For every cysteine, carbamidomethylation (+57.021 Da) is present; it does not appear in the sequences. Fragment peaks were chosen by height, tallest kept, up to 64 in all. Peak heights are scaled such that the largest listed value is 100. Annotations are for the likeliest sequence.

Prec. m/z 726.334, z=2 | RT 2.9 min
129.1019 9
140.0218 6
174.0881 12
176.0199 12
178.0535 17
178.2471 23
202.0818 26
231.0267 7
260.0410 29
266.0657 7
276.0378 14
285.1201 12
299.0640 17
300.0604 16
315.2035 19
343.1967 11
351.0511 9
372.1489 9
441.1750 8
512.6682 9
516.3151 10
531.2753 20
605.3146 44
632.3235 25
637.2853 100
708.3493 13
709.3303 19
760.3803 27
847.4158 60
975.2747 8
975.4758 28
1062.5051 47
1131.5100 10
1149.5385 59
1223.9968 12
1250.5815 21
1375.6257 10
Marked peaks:
y8 847.4158
y11 1149.5385
y10 1062.5051
y9 975.4758
y7 760.3803
b2 202.0818
y6 632.3235
y12 1250.5815
y5 531.2753
b3-H2O 285.1201
a2 174.0881
y3 343.1967
b4-H2O 372.1489
Hits:
#1 NSTSSQSQTSTASR[Label:13C(6)15N(4)] (0.99)
PTMs: a heavy SILAC label on R14; Elemental formula: C47[13C]6H92N16[15N]4O27; Theoretical neutral mass: 1450.6523 Da; Share of listed intensity explained: 45%; Cleavages seen: 9 of 13; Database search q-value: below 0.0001; Source protein: Pre-mRNA 3'-end-processing factor FIP1 (FIP1L1, Q6UN15); Residues the ladder does not order: N1-S2, S10-T11, A12-R14

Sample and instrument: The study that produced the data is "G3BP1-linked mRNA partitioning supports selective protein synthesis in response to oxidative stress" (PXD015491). The specimen is from Homo sapiens. The sample: strain: PC-3; material: cells; extract: streptavidin pull-down of APEX-biotinylated proteins; silac mix: light empty-vector APEX control and heavy APEX-G3BP1. Enzyme: trypsin. MS/MS on Orbitrap Fusion Lumos, fragmentation by HCD.